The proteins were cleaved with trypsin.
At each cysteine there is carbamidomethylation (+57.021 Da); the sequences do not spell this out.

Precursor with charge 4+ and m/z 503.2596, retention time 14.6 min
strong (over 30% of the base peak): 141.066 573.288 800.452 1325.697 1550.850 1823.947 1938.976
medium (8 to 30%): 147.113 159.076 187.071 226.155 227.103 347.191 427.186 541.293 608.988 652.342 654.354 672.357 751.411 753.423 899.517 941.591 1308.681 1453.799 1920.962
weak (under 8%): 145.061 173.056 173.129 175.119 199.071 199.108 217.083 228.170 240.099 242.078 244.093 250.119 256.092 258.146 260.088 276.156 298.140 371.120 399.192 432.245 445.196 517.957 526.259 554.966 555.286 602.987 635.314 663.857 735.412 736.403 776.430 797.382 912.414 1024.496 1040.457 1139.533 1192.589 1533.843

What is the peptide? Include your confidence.
ADGSEPKPSNQVKVPEAEK - very strong

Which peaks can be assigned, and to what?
{"y12": 1325.697, "y18": 1938.976, "y5": 573.288, "y17": 1823.947, "y14": 1550.850, "y7": 800.452, "int PK": 226.155, "a2": 159.076, "y18-18": 1920.962, "y6": 672.357, "b2": 187.071, "y1": 147.113, "y3": 347.191, "int PKPSNQ": 652.342, "y12-17": 1308.681, "int EP": 227.103, "int PSNQVK": 654.354, "y13": 1453.799, "y8": 899.517, "int DGS-18": 242.078, "int PEA": 298.140, "int PSNQV": 526.259, "int SE-18": 199.071, "y2-18": 258.146, "int DGS": 260.088, "y2": 276.156, "int GS": 145.061, "int DG": 173.056, "b16^3+": 555.286, "int SE": 217.083, "b3": 244.093, "int EP-28": 199.108, "int VK": 228.170}

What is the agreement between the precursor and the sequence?
Error in ppm: +1.4 (calculated m/z 503.2589).